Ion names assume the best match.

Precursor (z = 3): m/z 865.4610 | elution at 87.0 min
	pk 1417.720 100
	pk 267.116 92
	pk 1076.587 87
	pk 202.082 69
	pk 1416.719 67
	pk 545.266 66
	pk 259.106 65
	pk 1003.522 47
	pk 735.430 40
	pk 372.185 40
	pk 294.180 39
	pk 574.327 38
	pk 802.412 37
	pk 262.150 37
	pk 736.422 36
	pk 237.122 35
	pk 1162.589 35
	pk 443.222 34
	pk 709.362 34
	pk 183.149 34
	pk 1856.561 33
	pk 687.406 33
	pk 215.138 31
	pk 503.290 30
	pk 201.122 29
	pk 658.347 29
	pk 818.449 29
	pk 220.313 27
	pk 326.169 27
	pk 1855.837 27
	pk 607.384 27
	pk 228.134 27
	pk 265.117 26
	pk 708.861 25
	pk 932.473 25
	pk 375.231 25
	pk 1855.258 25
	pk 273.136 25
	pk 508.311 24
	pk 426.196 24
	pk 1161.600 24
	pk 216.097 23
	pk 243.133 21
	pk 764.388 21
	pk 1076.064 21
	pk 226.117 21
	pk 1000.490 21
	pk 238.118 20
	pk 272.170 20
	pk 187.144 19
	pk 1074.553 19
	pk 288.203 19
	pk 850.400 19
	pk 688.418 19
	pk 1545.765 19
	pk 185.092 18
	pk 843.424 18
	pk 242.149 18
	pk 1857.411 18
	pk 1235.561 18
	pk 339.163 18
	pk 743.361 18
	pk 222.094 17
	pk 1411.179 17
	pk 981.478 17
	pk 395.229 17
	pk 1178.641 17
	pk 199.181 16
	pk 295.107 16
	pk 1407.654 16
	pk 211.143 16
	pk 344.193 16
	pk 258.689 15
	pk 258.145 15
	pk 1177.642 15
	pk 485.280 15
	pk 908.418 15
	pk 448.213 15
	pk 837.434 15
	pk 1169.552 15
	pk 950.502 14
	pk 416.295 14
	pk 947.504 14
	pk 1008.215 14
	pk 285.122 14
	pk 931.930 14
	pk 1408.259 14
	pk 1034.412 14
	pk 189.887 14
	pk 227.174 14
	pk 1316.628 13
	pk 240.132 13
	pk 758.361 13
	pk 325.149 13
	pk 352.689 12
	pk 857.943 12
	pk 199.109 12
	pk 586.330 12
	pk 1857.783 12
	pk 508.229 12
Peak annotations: b2 (202.082), internal-SAG (216.097), internal-SGL-H2O (240.132), internal-GLA (242.149), internal-SGL (258.145), b3 (259.106), y2 (262.150), internal-PPV (294.180), a4 (344.193), b4 (372.185), y3 (375.231), internal-PPVT (395.229), b5-NH3 (426.196), b5 (443.222), y4-H2O (485.280), y4 (503.290), internal-PPVTI (508.311), y5 (574.327), y6 (687.406), y14 2+ (708.861), y14 2+ M+1 (709.362), y15-NH3 2+ (764.388), y7 (818.449), b9 (837.434), y9 (1003.522), y10 (1074.553), y21 2+ (1076.064), y11 (1161.600), b12 (1177.642), b12 M+1 (1178.641), y14 (1416.719), y14 M+1 (1417.720)
Best hit: NSGLAPPVTIVQPSASAGQMLAQISR picked at isotope +1
Reliability: 0.75
Not ruled out: NSGLAPPVTIVQ(+0.98)PSASAGQMLAQISR 0.15
Precursor neutral mass: 2593.361 Da (M+1 peak)

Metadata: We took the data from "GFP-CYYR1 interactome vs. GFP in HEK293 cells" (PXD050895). The origin of the sample is Homo sapiens. The sample: strain: HEK293; material: cell lysate; extract: GFP-Trap affinity pull-down. Protease used: trypsin. Spectra were acquired by HCD fragmentation; the instrument was Q Exactive HF-X.